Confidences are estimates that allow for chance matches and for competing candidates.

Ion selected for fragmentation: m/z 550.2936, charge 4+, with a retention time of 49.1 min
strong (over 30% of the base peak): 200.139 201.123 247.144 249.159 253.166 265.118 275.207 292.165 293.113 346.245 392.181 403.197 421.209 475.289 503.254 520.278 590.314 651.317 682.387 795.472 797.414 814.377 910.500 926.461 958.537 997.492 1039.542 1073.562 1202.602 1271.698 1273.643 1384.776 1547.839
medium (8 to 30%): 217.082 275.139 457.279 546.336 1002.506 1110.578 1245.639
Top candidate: KYEVMYIIRPSIDDEAKK
Assignment confidence: 99%
Modified residues: none
Calculated monoisotopic mass: 2197.1453 Da
Error: +0.0 ppm
Protein match: Small ribosomal subunit protein bS6 (rpsF, A0A0B6AD86)
Position in protein: 3-20
Measured neutral mass: 2197.145 Da
Fragment ions: y2 275.21, y3 346.25, y4 475.29, y5 590.31, y9 1002.51, y11 1271.70, y12 1384.78, y13 1547.84, b2 292.17, b3 421.21, b4 520.28, b5 651.32, b6 814.38, y4-H2O 457.28, b2-NH3 275.14, b3-H2O 403.20, b4-NH3 503.25, int AK 200.14, int SI 201.12, int YE-CO 265.12, int YE 293.11, int YEV 392.18, int YIIR 546.34

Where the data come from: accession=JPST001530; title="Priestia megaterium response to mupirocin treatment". This one is from Priestia megaterium NBRC 15308 = ATCC 14581. Experimental condition: strain: NBRC 15308 (ATCC 14581). Digestion: trypsin. The measurements were made on Q Exactive.